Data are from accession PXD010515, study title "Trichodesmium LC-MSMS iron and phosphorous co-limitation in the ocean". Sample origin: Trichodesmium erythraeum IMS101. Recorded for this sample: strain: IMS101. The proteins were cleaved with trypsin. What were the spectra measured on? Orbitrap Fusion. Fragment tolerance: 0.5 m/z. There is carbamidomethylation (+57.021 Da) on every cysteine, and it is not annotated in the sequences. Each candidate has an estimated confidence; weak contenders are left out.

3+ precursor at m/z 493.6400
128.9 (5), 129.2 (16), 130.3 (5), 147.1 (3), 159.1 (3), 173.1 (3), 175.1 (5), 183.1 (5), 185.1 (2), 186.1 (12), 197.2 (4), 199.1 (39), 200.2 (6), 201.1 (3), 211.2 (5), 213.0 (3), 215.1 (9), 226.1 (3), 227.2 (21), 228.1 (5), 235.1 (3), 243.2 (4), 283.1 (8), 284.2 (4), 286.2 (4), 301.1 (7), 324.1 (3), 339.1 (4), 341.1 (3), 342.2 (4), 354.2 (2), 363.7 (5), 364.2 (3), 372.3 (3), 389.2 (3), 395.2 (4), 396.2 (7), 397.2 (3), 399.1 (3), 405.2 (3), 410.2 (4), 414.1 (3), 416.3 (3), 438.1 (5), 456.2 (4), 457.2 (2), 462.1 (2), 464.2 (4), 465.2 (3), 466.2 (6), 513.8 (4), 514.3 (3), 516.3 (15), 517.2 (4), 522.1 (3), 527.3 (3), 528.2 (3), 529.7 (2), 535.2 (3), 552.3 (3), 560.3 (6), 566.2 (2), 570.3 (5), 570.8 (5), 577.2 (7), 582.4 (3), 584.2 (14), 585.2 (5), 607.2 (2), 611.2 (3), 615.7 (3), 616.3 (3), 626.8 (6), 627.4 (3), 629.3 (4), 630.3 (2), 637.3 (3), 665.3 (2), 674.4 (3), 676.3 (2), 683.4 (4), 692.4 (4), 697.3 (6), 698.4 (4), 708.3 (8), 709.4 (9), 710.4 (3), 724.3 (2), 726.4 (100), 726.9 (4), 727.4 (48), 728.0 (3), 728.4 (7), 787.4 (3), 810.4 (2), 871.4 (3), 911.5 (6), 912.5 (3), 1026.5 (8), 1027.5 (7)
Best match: IIILN[Deamidated]GKPIGAVNR (highly likely, 90%); or IIILNGKPIGAVN[Deamidated]R (less likely, 5%)
The fragments leave the site open.
Calculated mass: 1477.8980 Da
Protein match: Glutathione synthetase (gshB, Q10X16)
Fragment matches, assuming the first: 175.1: y1 | 516.3: y5 | 629.3: y6 | 726.4: y7 | 911.5: y9 | 1026.5: y10 | 227.2: b2 | 709.4: y7-NH3 | 199.1: a2 | 517.2: y5 13C | 710.4: y7-NH3 13C | 912.5: y9 13C